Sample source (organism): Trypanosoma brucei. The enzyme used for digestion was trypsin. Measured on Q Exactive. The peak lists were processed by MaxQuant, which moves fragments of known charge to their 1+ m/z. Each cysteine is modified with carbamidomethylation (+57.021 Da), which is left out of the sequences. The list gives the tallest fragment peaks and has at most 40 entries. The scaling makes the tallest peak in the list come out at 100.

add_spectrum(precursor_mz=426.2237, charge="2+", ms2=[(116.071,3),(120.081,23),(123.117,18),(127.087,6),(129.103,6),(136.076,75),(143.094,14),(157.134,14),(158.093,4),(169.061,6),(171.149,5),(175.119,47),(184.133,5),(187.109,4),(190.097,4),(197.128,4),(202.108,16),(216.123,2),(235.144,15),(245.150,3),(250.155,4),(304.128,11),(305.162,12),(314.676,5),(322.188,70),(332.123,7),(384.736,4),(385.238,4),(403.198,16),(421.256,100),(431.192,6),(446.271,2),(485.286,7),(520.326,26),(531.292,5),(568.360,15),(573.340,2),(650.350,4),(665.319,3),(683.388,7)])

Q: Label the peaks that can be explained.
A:
mz,ion
175.119,y1
322.188,y2
421.256,y3
520.326,y4
683.388,y5
169.061,b2
332.123,b3
431.192,b4
158.093,y1-17
305.162,y2-17
304.128,a3
403.198,a4
120.081,imm F
136.076,imm Y

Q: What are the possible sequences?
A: {"(pyro)-QGYVVFR": 0.99}